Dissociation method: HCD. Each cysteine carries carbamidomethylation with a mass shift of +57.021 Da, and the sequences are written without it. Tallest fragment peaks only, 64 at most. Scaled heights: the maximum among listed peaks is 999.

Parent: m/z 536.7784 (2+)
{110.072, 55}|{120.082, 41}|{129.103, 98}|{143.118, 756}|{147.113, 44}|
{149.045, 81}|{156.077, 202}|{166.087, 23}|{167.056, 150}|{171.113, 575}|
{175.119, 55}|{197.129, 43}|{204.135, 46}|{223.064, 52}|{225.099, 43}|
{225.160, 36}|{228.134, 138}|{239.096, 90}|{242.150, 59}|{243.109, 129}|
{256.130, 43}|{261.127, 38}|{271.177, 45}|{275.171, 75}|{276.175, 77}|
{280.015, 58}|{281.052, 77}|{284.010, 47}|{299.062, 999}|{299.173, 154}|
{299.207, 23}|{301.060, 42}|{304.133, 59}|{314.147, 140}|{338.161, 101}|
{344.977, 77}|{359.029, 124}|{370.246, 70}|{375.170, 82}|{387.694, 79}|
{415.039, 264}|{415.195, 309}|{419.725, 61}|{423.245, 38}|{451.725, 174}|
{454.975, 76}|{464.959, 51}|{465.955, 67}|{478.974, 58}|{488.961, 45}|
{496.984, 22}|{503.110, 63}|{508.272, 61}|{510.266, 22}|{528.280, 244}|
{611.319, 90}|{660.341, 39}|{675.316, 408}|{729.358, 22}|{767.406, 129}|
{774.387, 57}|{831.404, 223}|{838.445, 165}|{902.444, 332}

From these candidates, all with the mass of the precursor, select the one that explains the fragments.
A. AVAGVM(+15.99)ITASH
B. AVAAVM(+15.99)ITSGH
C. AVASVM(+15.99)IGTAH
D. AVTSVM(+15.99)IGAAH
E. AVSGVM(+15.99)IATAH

Option A. Matched b and y ion counts: 15 for A, 6 for B, 6 for C, 4 for D and 4 for E.

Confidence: near certain, 99%
Peak annotations: 110.072 is imm(H), 143.118 is a2, 156.077 is y1, 171.113 is b2, 225.099 is y2-H2O, 228.134 is int VAG, 242.150 is b3, 243.109 is y2, 261.127 is int M(+15.99)I, 271.177 is a4, 299.173 is b4, 304.133 is int GVM(+15.99), 314.147 is y3, 338.161 is y6++, 375.170 is int AGVM(+15.99), 387.694 is y7++, 415.195 is y4, 419.725 is y9-CH4SO++, 451.725 is y9++, 510.266 is y5-H2O, 528.280 is y5, 611.319 is y6-CH4SO, 675.316 is y6, 767.406 is y8-CH4SO, 774.387 is y7, 831.404 is y8, 838.445 is y9-CH4SO, 902.444 is y9